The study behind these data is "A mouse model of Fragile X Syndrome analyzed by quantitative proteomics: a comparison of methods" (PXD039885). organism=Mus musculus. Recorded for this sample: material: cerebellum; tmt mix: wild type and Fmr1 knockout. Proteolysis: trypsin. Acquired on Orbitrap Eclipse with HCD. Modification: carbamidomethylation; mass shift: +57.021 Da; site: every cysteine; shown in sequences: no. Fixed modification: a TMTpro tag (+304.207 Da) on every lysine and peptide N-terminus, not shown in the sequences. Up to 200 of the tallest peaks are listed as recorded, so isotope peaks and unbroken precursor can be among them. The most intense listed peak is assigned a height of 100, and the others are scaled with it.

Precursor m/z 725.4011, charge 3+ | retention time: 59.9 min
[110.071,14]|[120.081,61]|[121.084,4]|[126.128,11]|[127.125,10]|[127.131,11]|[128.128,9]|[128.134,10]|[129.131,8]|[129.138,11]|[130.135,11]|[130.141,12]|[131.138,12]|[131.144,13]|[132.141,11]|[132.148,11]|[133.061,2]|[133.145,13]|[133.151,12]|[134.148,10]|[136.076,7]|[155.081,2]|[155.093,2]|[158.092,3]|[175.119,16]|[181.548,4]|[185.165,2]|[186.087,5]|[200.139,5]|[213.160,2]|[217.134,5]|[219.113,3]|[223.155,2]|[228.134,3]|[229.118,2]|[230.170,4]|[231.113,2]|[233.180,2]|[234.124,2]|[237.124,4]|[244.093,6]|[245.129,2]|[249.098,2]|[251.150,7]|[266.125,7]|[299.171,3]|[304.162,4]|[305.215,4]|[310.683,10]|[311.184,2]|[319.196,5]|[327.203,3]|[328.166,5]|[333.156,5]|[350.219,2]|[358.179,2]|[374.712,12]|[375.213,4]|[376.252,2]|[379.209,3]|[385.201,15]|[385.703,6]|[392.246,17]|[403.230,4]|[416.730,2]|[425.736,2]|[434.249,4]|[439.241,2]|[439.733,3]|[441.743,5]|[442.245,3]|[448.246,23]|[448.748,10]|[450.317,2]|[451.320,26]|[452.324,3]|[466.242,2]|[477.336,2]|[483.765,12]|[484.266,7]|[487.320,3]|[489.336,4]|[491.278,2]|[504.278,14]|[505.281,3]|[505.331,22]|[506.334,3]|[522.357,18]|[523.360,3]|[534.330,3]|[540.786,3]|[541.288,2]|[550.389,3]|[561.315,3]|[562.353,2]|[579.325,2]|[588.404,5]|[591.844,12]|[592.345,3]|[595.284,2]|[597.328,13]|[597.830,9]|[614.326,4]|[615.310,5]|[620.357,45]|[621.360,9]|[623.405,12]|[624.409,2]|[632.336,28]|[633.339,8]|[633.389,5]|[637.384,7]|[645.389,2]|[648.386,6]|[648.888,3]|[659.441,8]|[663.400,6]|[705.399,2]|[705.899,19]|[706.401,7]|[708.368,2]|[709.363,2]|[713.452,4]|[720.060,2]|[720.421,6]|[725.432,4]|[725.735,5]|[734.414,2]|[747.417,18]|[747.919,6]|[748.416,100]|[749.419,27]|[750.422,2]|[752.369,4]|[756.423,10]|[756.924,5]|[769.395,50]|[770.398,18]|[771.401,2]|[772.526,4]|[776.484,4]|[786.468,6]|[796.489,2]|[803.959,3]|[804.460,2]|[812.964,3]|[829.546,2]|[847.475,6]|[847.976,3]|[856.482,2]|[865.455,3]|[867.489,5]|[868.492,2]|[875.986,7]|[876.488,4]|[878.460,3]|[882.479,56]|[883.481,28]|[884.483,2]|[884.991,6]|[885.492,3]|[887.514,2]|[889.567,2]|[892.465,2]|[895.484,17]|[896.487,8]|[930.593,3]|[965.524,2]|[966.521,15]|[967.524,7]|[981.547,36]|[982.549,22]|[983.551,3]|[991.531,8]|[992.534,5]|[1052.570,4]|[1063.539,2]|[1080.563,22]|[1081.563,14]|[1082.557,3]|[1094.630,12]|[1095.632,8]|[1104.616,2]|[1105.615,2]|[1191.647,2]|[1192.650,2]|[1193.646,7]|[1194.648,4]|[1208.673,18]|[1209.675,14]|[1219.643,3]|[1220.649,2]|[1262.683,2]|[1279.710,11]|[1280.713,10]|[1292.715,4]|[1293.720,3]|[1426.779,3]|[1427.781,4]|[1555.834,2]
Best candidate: SIDQFANLVLHQTVER, 0.99
PTMs: only the fixed ones; Formula: C90[13C]7H157N25[15N]2O29; Share of listed intensity explained: 70%; Bond coverage: 15 of 15; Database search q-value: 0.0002; Source protein: U6 snRNA-associated Sm-like protein LSm1 (Lsm1, Q8VC85); Residues: 34-49; Organism: Mus musculus; Residues the ladder does not order: none
Annotated peaks: 175.119 [y1], 304.162 [y2], 403.230 [y3], 504.278 [y4], 632.336 [y5], 769.395 [y6], 385.201 [y6++], 882.479 [y7], 441.743 [y7++], 981.547 [y8], 491.278 [y8++], 1094.630 [y9], 1208.673 [y10], 1279.710 [y11], 1426.779 [y12], 392.246 [b1], 505.331 [b2], 620.357 [b3], 748.416 [b4], 895.484 [b5], 966.521 [b6], 1080.563 [b7], 1193.646 [b8], 1292.715 [b9], 158.092 [y1-NH3], 614.326 [y5-H2O], 615.310 [y5-NH3], 752.369 [y6-NH3], 865.455 [y7-NH3], 1191.647 [y10-NH3], 1262.683 [y11-NH3], 487.320 [b2-H2O], 878.460 [b5-NH3], 1063.539 [b7-NH3], 991.531 [b15-H2O++], 477.336 [a2], 720.421 [a4], 867.489 [a5], 1052.570 [a7], 185.165 [internal-LV-CO], 186.087 [internal-AN], 200.139 [internal-NL-CO], 213.160 [internal-LV], 219.113 [internal-FA], 223.155 [internal-LH-CO], 228.134 [internal-NL], 229.118 [internal-ID], 244.093 [internal-DQ], 251.150 [internal-LH], 266.125 [internal-HQ], 299.171 [internal-ANL], 327.203 [internal-NLV], 333.156 [internal-FAN], 350.219 [internal-VLH], 379.209 [internal-LHQ], 466.242 [internal-HQTV], 110.071 [H immonium], 120.081 [F immonium], 305.215 [tag ion], 126.128 [tag reporter], 127.125 [tag reporter], 127.131 [tag reporter], 128.128 [tag reporter], 128.134 [tag reporter], 129.131 [tag reporter], 129.138 [tag reporter], 130.135 [tag reporter], 130.141 [tag reporter], 131.138 [tag reporter], 131.144 [tag reporter], 132.141 [tag reporter], 132.148 [tag reporter], 133.145 [tag reporter], 133.151 [tag reporter], 134.148 [tag reporter], 121.084 [F immonium iso1], 385.703 [y6++ iso1], 442.245 [y7++ iso1], 505.281 [y4 iso1], 506.334 [b2 iso1], 621.360 [b3 iso1], 633.339 [y5 iso1], 749.419 [b4 iso1], 750.422 [b4 iso2], 770.398 [y6 iso1], 771.401 [y6 iso2], 868.492 [a5 iso1], 883.481 [y7 iso1], 884.483 [y7 iso2], 896.487 [b5 iso1], 967.524 [b6 iso1], 982.549 [y8 iso1], 983.551 [y8 iso2], 1081.563 [b7 iso1], 1082.557 [b7 iso2], 1095.632 [y9 iso1], 1192.650 [y10-NH3 iso1], 1194.648 [b8 iso1], 1209.675 [y10 iso1], 1280.713 [y11 iso1], 1293.720 [b9 iso1], 1427.781 [y12 iso1]
Likely co-fragmented peptide: ALVAIGTHDLDTLSGPFTYTAK, 4+, precursor 725.66. Ions: 451.320 [y1], 489.336 [b2], 522.357 [y2], 588.404 [b3], 623.405 [y3], 659.441 [b4], 772.526 [b5], 786.468 [y4], 829.546 [b6], 887.514 [y5], 930.593 [b7]